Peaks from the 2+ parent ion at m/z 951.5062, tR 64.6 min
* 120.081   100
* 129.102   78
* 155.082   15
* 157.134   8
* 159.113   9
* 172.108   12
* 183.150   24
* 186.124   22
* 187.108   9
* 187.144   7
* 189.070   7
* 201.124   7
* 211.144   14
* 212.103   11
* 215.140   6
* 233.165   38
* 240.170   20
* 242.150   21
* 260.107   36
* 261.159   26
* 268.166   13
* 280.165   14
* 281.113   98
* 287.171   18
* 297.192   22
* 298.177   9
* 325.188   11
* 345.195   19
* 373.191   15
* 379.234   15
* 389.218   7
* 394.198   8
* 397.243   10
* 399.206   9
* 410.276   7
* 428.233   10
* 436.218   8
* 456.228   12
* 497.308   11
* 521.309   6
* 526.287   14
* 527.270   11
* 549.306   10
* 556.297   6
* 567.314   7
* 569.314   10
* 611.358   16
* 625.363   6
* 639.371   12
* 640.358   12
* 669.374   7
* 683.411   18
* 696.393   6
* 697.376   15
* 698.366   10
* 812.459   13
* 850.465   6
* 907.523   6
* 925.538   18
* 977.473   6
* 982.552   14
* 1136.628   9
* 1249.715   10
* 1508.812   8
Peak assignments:
281.11 y2 +FD
394.20 y3 +I
977.47 y10
287.17 b3 +TGK
497.31 b5 +PL
683.41 b7 +SV
812.46 b8 +E
925.54 b9 +L
982.55 b10 +G
1136.63 b12 +PG
1249.72 b13 +I
625.36 b13 2+
1508.81 b16 +MGA
567.31 b6-NH3
907.52 b9-H2O
212.10 int(GPG)
242.15 int(GAI)
260.11 int(MGA)
268.17 int(LGP)
280.17 int(PLS-H2O)
298.18 int(PLS)
325.19 int(LGPG)
373.19 int(IMGA)
389.22 int(GAIF)
397.24 int(PLSV)
399.21 int(PGIM)
456.23 int(PGIMG)
526.29 int(PLSVE)
639.37 int(PLSVEL)
120.08 imm F
Peptide: TGKPLSVELGPGIMGAIFD
Probability: 0.99
Modified residues: none; Chemical formula: C86H140N20O26S; Explained intensity: 52%; Cleavages seen: 10 of 18; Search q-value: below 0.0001; Organism: Mus musculus; Cleavage: one end was not made by the enzyme; Order taken from the database: T1-K3, P4-L5, S6-V7, P11-G12, M14-A16, F18-D19

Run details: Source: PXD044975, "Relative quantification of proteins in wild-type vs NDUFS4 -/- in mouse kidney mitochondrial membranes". Source species: Mus musculus. Sample details: material: kidney mitochondrial membranes; genotype: wild type; health: healthy; time: age 4-5 weeks. The peptides result from digestion with trypsin. Spectra from Q Exactive HF, fragmentation method HCD.